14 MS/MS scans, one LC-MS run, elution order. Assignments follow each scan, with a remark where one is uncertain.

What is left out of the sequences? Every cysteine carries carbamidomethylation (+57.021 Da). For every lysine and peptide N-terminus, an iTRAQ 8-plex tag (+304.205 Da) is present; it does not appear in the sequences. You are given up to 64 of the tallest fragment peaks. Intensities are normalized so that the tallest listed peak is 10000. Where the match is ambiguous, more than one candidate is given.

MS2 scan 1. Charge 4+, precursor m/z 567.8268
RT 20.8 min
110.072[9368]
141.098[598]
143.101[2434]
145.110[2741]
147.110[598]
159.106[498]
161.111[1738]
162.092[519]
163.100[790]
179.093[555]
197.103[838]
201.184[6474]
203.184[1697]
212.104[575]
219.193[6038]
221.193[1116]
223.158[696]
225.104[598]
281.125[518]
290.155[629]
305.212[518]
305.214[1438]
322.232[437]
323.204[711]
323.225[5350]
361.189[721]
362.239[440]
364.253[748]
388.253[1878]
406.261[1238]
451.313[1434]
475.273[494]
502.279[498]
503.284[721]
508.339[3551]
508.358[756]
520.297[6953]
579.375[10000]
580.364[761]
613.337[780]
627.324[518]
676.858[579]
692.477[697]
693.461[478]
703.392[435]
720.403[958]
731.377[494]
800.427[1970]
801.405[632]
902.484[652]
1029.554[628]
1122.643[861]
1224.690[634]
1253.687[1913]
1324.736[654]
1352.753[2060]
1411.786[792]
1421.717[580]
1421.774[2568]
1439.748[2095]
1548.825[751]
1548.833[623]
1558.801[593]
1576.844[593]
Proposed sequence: none found

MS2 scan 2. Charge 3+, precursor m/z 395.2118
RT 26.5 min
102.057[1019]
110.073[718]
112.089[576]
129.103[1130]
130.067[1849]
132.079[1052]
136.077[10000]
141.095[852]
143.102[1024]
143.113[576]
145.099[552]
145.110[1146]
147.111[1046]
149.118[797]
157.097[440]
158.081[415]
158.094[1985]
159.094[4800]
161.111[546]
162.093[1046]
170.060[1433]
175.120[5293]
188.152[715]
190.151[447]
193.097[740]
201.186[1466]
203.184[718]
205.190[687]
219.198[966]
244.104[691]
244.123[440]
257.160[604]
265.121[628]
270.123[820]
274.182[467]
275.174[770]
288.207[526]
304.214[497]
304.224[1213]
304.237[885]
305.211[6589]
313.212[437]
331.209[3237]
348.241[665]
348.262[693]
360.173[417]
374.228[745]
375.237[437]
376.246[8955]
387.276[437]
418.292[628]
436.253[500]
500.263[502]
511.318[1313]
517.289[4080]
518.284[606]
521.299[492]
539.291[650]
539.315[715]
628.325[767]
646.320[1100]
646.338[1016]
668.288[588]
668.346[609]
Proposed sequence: no confident match

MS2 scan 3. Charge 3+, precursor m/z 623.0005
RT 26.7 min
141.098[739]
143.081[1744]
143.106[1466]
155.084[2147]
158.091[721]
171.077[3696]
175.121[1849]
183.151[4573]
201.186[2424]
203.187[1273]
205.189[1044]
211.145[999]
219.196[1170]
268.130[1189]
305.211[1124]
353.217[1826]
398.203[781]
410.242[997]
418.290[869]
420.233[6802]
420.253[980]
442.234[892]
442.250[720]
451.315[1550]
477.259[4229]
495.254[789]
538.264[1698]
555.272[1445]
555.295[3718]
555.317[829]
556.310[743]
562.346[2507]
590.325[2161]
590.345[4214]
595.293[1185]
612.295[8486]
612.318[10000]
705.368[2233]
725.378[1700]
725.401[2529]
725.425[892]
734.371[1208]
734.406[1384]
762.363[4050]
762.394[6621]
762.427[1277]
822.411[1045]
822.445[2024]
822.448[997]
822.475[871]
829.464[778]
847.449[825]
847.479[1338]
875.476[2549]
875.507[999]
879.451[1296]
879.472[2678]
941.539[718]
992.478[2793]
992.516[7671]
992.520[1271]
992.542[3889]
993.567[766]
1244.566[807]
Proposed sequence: none found

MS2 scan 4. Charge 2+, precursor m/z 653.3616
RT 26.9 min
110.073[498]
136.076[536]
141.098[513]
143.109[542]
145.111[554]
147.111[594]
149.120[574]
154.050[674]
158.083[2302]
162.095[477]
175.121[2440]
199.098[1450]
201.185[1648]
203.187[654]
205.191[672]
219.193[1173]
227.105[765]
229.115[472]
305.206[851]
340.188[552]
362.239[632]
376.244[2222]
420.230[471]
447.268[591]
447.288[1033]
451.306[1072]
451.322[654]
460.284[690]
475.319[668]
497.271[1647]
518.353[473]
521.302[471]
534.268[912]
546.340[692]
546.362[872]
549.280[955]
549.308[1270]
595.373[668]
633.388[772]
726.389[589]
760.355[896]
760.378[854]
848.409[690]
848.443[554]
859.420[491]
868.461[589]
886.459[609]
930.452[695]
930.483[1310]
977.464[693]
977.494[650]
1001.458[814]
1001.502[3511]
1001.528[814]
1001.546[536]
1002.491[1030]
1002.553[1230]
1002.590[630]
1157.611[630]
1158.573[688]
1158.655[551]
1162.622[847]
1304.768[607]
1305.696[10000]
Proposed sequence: unassigned

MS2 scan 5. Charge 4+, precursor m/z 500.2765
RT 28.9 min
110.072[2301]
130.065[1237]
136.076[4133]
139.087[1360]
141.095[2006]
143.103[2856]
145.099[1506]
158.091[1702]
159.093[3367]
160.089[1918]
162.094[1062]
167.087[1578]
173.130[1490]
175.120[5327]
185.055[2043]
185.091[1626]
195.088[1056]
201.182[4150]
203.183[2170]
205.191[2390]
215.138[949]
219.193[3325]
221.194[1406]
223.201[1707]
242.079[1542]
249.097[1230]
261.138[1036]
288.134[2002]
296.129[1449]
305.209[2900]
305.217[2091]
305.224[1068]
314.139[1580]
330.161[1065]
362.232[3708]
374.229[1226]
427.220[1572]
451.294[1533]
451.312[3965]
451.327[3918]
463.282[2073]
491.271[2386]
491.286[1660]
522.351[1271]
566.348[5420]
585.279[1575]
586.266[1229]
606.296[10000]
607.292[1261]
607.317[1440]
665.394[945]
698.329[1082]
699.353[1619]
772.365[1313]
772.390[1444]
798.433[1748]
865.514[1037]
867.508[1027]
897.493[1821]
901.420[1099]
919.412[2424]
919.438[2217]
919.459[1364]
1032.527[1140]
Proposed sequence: GEDPSELVTTVDK [99%]
Protein match: LEM domain-containing protein (LEMD2, A0ABI7YTS9)
Fragment assignments:
110.072[2301] none
130.065[1237] none
136.076[4133] none
139.087[1360] none
141.095[2006] none
143.103[2856] none
145.099[1506] none
158.091[1702] none
159.093[3367] none
160.089[1918] none
162.094[1062] none
167.087[1578] none
173.130[1490] none
175.120[5327] none
185.055[2043] none
185.091[1626] none
195.088[1056] none
201.182[4150] none
203.183[2170] none
205.191[2390] none
215.138[949] none
219.193[3325] none
221.194[1406] none
223.201[1707] none
242.079[1542] none
249.097[1230] none
261.138[1036] none
288.134[2002] none
296.129[1449] none
305.209[2900] intact tag
305.217[2091] none
305.224[1068] none
314.139[1580] none
330.161[1065] none
362.232[3708] b1
374.229[1226] none
427.220[1572] internal PSEL
451.294[1533] none
451.312[3965] y1
451.327[3918] none
463.282[2073] a2
491.271[2386] b2
491.286[1660] none
522.351[1271] none
566.348[5420] y2
585.279[1575] none
586.266[1229] none
606.296[10000] b3
607.292[1261] none
607.317[1440] none
665.394[945] none
698.329[1082] none
699.353[1619] none
772.365[1313] none
772.390[1444] b5-H2O
798.433[1748] none
865.514[1037] none
867.508[1027] y5
897.493[1821] none
901.420[1099] b6-H2O
919.412[2424] none
919.438[2217] b6
919.459[1364] none
1032.527[1140] b7

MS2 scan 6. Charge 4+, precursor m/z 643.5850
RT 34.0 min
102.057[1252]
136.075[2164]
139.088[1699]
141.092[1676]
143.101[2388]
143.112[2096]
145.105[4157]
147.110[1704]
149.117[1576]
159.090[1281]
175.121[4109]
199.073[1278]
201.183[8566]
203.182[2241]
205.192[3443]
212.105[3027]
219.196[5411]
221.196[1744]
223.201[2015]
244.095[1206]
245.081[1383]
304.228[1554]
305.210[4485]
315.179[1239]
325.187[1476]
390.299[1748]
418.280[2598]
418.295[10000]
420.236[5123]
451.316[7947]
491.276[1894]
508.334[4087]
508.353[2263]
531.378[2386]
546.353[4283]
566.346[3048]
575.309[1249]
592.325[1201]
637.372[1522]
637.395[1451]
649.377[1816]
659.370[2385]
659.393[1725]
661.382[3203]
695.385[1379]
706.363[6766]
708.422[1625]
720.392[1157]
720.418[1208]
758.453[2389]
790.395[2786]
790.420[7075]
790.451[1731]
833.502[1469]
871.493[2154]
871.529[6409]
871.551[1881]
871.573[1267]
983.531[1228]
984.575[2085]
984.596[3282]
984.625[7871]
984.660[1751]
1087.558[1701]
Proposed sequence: not identified

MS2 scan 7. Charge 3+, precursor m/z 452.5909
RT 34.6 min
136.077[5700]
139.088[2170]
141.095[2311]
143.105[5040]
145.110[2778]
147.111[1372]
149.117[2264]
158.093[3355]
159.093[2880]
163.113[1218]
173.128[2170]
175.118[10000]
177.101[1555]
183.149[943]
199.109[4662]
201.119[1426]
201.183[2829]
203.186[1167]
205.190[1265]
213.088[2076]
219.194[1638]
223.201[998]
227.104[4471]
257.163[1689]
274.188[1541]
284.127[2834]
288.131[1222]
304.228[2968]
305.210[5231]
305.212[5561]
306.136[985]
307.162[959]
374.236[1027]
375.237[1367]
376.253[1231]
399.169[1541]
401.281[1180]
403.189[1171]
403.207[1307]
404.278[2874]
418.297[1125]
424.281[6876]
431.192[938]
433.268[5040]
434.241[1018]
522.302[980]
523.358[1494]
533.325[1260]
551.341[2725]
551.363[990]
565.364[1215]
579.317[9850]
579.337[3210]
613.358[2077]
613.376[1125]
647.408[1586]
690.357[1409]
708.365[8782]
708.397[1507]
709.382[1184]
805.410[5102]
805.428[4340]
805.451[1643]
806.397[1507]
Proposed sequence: FVPEGFTVR [98%]
Protein match: Molecule interacting with CasL protein 1 (MICAL1, A0ABI7VWA0)
Fragment assignments:
136.077[5700] none
139.088[2170] none
141.095[2311] none
143.105[5040] none
145.110[2778] none
147.111[1372] none
149.117[2264] none
158.093[3355] y1-NH3
159.093[2880] none
163.113[1218] none
173.128[2170] none
175.118[10000] y1
177.101[1555] none
183.149[943] none
199.109[4662] none
201.119[1426] none
201.183[2829] none
203.186[1167] none
205.190[1265] none
213.088[2076] none
219.194[1638] none
223.201[998] none
227.104[4471] none
257.163[1689] y2-NH3
274.188[1541] y2
284.127[2834] none
288.131[1222] none
304.228[2968] none
305.210[5231] none
305.212[5561] intact tag
306.136[985] none
307.162[959] none
374.236[1027] none
375.237[1367] y3
376.253[1231] none
399.169[1541] none
401.281[1180] none
403.189[1171] none
403.207[1307] y7^2
404.278[2874] none
418.297[1125] none
424.281[6876] a1
431.192[938] internal PEGF
433.268[5040] none
434.241[1018] none
522.302[980] y4
523.358[1494] a2
533.325[1260] none
551.341[2725] b2
551.363[990] none
565.364[1215] none
579.317[9850] y5
579.337[3210] none
613.358[2077] none
613.376[1125] none
647.408[1586] none
690.357[1409] y6-H2O
708.365[8782] y6
708.397[1507] none
709.382[1184] none
805.410[5102] none
805.428[4340] y7
805.451[1643] none
806.397[1507] none

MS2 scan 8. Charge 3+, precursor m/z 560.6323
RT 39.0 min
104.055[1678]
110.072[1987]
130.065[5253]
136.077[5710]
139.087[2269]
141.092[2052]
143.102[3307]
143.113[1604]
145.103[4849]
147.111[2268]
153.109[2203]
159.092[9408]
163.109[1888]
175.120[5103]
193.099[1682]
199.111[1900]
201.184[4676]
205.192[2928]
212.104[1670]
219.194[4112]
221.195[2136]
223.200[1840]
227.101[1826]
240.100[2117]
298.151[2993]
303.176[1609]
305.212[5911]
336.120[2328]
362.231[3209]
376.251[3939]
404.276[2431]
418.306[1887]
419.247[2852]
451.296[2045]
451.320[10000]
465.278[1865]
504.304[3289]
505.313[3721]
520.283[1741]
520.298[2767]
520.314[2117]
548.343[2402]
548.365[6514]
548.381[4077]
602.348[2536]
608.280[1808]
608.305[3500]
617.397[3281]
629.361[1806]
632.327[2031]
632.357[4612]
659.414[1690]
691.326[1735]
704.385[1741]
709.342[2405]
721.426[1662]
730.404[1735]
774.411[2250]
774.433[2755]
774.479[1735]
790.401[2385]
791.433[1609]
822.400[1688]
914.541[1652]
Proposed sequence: ASGLGEAGMGAWLR [90%]
Protein match: Phosphatidylinositol 3,4,5-trisphosphate 5-phosphatase 2 (INPPL1, A0ABI8A7U2)
Fragment assignments:
104.055[1678] imm. M
110.072[1987] none
130.065[5253] none
136.077[5710] none
139.087[2269] none
141.092[2052] none
143.102[3307] none
143.113[1604] none
145.103[4849] none
147.111[2268] none
153.109[2203] none
159.092[9408] imm. W
163.109[1888] none
175.120[5103] y1
193.099[1682] none
199.111[1900] none
201.184[4676] none
205.192[2928] none
212.104[1670] none
219.194[4112] none
221.195[2136] none
223.200[1840] none
227.101[1826] none
240.100[2117] none
298.151[2993] none
303.176[1609] none
305.212[5911] intact tag
336.120[2328] none
362.231[3209] none
376.251[3939] b1
404.276[2431] none
418.306[1887] none
419.247[2852] none
451.296[2045] none
451.320[10000] none
465.278[1865] none
504.304[3289] none
505.313[3721] none
520.283[1741] none
520.298[2767] b3
520.314[2117] none
548.343[2402] none
548.365[6514] none
548.381[4077] none
602.348[2536] y5
608.280[1808] none
608.305[3500] none
617.397[3281] none
629.361[1806] none
632.327[2031] none
632.357[4612] none
659.414[1690] none
691.326[1735] none
704.385[1741] none
709.342[2405] none
721.426[1662] none
730.404[1735] none
774.411[2250] none
774.433[2755] none
774.479[1735] none
790.401[2385] y7
791.433[1609] none
822.400[1688] none
914.541[1652] none

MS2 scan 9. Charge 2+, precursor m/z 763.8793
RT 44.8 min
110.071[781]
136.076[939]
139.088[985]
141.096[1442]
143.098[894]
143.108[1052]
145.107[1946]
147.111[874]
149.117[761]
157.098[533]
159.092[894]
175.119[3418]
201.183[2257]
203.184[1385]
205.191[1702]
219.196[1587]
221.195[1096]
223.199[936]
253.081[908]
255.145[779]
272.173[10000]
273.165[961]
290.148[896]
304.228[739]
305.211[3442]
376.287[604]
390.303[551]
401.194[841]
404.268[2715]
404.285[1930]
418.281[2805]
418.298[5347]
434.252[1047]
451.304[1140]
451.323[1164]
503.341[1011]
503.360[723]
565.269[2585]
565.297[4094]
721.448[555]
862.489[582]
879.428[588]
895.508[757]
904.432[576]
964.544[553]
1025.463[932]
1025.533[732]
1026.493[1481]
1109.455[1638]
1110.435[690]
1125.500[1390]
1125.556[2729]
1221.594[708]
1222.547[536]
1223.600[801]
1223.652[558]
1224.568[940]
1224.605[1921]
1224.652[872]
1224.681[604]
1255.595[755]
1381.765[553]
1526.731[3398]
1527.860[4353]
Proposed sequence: no reliable match

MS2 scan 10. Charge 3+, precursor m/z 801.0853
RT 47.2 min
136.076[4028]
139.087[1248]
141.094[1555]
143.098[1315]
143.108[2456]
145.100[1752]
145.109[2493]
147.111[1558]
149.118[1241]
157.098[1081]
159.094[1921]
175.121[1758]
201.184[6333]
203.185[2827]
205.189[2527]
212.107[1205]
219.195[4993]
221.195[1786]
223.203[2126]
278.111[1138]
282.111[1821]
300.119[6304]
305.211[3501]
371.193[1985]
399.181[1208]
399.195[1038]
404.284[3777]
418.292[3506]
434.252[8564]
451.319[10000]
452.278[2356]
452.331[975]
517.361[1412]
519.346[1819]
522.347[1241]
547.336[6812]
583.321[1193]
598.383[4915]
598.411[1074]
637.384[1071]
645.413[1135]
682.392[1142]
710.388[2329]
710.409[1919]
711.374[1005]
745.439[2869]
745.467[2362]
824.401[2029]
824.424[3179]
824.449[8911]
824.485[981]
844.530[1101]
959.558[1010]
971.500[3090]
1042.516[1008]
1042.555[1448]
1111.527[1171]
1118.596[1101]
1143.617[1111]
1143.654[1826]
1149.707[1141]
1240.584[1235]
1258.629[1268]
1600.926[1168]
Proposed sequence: ELYNFASEPSDVFFK [99%]
Protein match: Collagen type VI alpha 3 chain (COL6A3, A0ABI7X184)
Fragment assignments:
136.076[4028] imm. Y
139.087[1248] none
141.094[1555] none
143.098[1315] none
143.108[2456] none
145.100[1752] none
145.109[2493] none
147.111[1558] none
149.118[1241] none
157.098[1081] none
159.094[1921] none
175.121[1758] none
201.184[6333] none
203.185[2827] none
205.189[2527] none
212.107[1205] none
219.195[4993] none
221.195[1786] none
223.203[2126] none
278.111[1138] none
282.111[1821] internal PSD-H2O
300.119[6304] internal PSD
305.211[3501] none
371.193[1985] none
399.181[1208] none
399.195[1038] none
404.284[3777] none
418.292[3506] none
434.252[8564] b1
451.319[10000] y1
452.278[2356] none
452.331[975] none
517.361[1412] none
519.346[1819] a2
522.347[1241] none
547.336[6812] b2
583.321[1193] none
598.383[4915] y2
598.411[1074] none
637.384[1071] none
645.413[1135] none
682.392[1142] none
710.388[2329] none
710.409[1919] b3
711.374[1005] none
745.439[2869] none
745.467[2362] y3
824.401[2029] none
824.424[3179] none
824.449[8911] b4
824.485[981] none
844.530[1101] y4
959.558[1010] y5
971.500[3090] b5
1042.516[1008] none
1042.555[1448] b6
1111.527[1171] none
1118.596[1101] none
1143.617[1111] y7
1143.654[1826] none
1149.707[1141] none
1240.584[1235] none
1258.629[1268] b8
1600.926[1168] none

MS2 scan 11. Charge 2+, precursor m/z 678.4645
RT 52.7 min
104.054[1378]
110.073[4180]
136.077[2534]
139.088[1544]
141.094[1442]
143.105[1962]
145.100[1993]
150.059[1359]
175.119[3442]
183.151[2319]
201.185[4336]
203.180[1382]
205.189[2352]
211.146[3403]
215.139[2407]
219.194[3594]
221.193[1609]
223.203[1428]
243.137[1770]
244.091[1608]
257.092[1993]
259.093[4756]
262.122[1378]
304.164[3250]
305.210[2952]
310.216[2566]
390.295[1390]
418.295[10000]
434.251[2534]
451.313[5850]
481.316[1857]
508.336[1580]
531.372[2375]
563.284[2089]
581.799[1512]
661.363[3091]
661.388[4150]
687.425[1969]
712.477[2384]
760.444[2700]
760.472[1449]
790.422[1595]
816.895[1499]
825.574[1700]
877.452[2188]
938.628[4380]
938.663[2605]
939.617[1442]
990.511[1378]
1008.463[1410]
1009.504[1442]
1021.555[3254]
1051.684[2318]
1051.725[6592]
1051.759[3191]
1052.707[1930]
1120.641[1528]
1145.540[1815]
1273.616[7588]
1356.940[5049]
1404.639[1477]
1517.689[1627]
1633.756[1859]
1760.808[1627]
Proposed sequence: LLLTLPLLR [35%]
Fragment assignments:
104.054[1378] none
110.073[4180] none
136.077[2534] none
139.088[1544] none
141.094[1442] none
143.105[1962] none
145.100[1993] none
150.059[1359] none
175.119[3442] y1
183.151[2319] none
201.185[4336] none
203.180[1382] none
205.189[2352] none
211.146[3403] none
215.139[2407] none
219.194[3594] none
221.193[1609] none
223.203[1428] none
243.137[1770] none
244.091[1608] none
257.092[1993] none
259.093[4756] none
262.122[1378] none
304.164[3250] none
305.210[2952] intact tag
310.216[2566] none
390.295[1390] a1
418.295[10000] b1
434.251[2534] none
451.313[5850] none
481.316[1857] y4-NH3
508.336[1580] none
531.372[2375] b2
563.284[2089] none
581.799[1512] none
661.363[3091] none
661.388[4150] none
687.425[1969] none
712.477[2384] y6
760.444[2700] none
760.472[1449] none
790.422[1595] none
816.895[1499] none
825.574[1700] none
877.452[2188] none
938.628[4380] y8
938.663[2605] none
939.617[1442] none
990.511[1378] none
1008.463[1410] none
1009.504[1442] none
1021.555[3254] none
1051.684[2318] none
1051.725[6592] none
1051.759[3191] none
1052.707[1930] none
1120.641[1528] none
1145.540[1815] none
1273.616[7588] none
1356.940[5049] none
1404.639[1477] none
1517.689[1627] none
1633.756[1859] none
1760.808[1627] none
Likely also present: EENLSMHQMLDQTLLELNNM, charge 4, m/z 677.58; its peaks: 150.059 = y1, 790.422 = b4, 877.452 = b5, 1273.616 = b8, 1760.808 = b12

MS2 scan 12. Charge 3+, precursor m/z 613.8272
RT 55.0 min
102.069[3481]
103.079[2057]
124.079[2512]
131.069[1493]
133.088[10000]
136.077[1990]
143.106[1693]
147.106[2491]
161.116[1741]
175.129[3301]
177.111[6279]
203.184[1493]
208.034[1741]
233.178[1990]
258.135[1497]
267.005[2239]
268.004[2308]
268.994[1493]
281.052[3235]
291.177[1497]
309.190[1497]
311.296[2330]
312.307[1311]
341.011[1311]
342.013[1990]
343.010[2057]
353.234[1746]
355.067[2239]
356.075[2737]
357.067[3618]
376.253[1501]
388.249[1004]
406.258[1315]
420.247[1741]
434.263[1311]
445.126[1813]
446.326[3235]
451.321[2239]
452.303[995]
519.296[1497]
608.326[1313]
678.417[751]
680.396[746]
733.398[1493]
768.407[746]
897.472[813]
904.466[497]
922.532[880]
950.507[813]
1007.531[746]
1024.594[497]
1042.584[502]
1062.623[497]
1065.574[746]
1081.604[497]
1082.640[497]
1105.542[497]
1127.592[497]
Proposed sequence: unassigned

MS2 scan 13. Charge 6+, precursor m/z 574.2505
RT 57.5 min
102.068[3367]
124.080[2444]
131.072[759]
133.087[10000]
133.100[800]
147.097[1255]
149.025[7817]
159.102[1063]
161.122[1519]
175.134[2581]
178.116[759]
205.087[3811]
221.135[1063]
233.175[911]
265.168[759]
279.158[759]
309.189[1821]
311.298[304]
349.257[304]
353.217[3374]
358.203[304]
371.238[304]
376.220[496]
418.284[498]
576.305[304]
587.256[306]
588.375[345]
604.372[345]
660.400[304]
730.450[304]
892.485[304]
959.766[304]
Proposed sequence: no peptide assigned

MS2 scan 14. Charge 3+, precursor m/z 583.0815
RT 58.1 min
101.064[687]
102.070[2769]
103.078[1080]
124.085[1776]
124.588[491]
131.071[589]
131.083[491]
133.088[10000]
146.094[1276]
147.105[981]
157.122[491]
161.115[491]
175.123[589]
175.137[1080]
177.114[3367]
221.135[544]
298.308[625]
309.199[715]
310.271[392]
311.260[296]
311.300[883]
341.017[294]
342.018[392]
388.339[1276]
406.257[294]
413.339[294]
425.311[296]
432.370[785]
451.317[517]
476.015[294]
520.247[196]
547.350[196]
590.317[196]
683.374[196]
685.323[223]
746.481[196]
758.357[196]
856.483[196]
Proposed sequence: unknown

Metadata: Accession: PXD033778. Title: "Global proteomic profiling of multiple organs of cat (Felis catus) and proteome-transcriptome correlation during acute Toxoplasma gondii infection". Sample organism: Felis catus. The sample was digested using trypsin. The experiment used TripleTOF 5600 as its mass spectrometer.